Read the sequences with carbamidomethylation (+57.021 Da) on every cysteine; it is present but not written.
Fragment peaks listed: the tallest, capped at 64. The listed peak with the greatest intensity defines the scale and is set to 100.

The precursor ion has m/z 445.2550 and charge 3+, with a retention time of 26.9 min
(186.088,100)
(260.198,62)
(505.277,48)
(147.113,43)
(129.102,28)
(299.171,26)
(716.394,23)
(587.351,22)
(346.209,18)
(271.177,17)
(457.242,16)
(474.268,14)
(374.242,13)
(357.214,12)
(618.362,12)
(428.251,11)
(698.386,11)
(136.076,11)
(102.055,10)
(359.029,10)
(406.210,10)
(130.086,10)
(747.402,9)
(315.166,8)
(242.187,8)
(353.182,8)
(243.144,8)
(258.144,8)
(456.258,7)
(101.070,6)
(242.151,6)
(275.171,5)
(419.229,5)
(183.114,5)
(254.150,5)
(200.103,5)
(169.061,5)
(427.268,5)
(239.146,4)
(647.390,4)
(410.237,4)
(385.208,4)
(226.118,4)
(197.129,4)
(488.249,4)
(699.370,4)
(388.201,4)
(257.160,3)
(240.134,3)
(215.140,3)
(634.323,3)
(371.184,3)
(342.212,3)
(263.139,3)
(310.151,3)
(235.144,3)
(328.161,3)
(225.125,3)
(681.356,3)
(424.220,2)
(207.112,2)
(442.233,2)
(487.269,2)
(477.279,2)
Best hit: NKYVIELQAQK
ID confidence: almost certain
Runners-up: none close
PTMs: none | Elemental formula: C60H100N16O18 | Monoisotopic mass: 1332.7402 Da | Mass error: +2.3 ppm | Explained intensity: 51% | Bonds covered: 9 of 10 | Protein match: Signal recognition particle subunit SRP72 (SMACR_07024, A0A8S9A1F2) | Protein's organism: Sordaria macrospora | Order not shown by the fragments: N1-K2
Fragment matches: imm(Q) at 101.07, imm(E) at 102.06, y1-H2O at 129.10, y1-NH3 at 130.09, imm(Y) at 136.08, y1 at 147.11, int(QA) at 200.10, b2-NH3 at 226.12, int(YV-CO) at 235.14, int(LQ) at 242.15, b2 at 243.14, y2-H2O at 257.16, y2-NH3 at 258.14, int(YV) at 263.14, y2 at 275.17, int(QAQ) at 328.16, y3 at 346.21, b3-H2O at 388.20, b3 at 406.21, int(ELQA) at 442.23, y4-H2O at 456.26, y4-NH3 at 457.24, y4 at 474.27, a4 at 477.28, b4-H2O at 487.27, b4-NH3 at 488.25, b4 at 505.28, y5 at 587.35, b5 at 618.36, y6-H2O at 698.39, y6-NH3 at 699.37, y6 at 716.39, b6 at 747.40

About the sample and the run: Sample origin: Sordaria macrospora. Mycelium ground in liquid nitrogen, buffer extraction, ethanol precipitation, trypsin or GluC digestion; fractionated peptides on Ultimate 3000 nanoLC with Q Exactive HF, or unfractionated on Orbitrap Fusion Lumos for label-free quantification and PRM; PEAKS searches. Sample conditions: strain: R19027 (wild type); genotype: wild type; genome: PRJNA391581; material: mycelium; time: 7 days; medium: BMM liquid medium; method: trypsin digestion, pH 8. The protease used was trypsin.